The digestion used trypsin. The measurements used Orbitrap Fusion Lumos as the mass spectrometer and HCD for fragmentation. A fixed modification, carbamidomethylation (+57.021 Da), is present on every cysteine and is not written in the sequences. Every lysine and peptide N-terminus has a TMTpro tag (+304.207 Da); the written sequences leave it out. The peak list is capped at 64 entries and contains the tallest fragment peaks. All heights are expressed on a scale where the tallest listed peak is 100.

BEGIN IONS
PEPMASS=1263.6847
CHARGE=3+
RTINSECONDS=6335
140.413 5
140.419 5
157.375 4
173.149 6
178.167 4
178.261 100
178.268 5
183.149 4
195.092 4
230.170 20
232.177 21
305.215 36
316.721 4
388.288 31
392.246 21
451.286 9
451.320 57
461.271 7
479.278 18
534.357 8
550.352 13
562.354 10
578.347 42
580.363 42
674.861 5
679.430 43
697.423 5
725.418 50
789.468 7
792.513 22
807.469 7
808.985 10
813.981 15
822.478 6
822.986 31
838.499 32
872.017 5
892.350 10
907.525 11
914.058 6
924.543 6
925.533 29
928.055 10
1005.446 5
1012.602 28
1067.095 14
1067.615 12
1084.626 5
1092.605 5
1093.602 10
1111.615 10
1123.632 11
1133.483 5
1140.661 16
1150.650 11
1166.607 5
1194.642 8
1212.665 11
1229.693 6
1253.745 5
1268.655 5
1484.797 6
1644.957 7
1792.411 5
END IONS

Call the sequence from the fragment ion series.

From precursor m/z 1263.6847 and charge 3+, the neutral mass comes to 3788.032 Da.

The y ions, taken from the C-terminus, build up from water plus a proton (19.018):
y1 451.320: +432.302 = K(+304.21)
y2 580.363: +129.043 = E
y3 679.430: +99.067 = V
y4 792.513: +113.083 = L/I
y6 1012.602: +220.089 = tentatively G + Y, order unknown
y7 1140.661: +128.059 = Q
y8 1253.745: +113.084 = L/I
What is left from the last y ion to MH+: 2535.29 = an open gap

We read the b series from the N-terminus, starting from a proton (1.007):
b1 392.246: +391.239 = S with the terminal +304.21
b2 479.278: +87.032 = S
b3 578.347: +99.069 = V
b4 725.418: +147.071 = F
b5 838.499: +113.081 = L/I
b6 925.533: +87.034 = S
b7 1111.615: +186.082 = W
b8 1212.665: +101.050 = T
b9 1644.957: +432.292 = K(+304.21)

b 1644.957 plus y 1253.745 differs from the neutral mass plus two protons by 891.34 = an open gap

Reading, N- to C-terminus: SSVFLSWTK[891.34 Da]LQ[220.089 Da]LVEK (unresolved stretches are given as masses). L stands for leucine or isoleucine, which have the same mass.

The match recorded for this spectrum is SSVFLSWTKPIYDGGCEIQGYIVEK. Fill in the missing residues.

PIYDGGC[+57.0215]E accounts for the 891.34 gap (calc. 891.343).
GY accounts for the 220.089 gap (calc. 220.085).
The whole peptide comes to 3788.032 Da, against 3788.032 measured.

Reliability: very high, 99%
Ions assigned:
ion	m/z
tag ion	305.215
b(1)	392.246
a(2)	451.286
y(1)	451.320
b(2)-H2O	461.271
b(2)	479.278
TK internal	534.357
a(3)	550.352
y(2)-H2O	562.354
b(3)	578.347
y(2)	580.363
y(3)	679.430
a(4)	697.423
b(4)	725.418
y(4)	792.513
SWTK internal	807.469
b(9)-H2O++	813.981
b(9)++	822.986
b(5)	838.499
b(6)-H2O	907.525
b(6)	925.533
b(11)++	928.055
y(6)	1012.602
b(13)++	1067.095
b(7)-H2O	1093.602
b(7)	1111.615
y(7)-NH3	1123.632
y(7)	1140.661
b(8)-H2O	1194.642
b(8)	1212.665
y(8)	1253.745
b(17)++	1268.655
b(9)	1644.957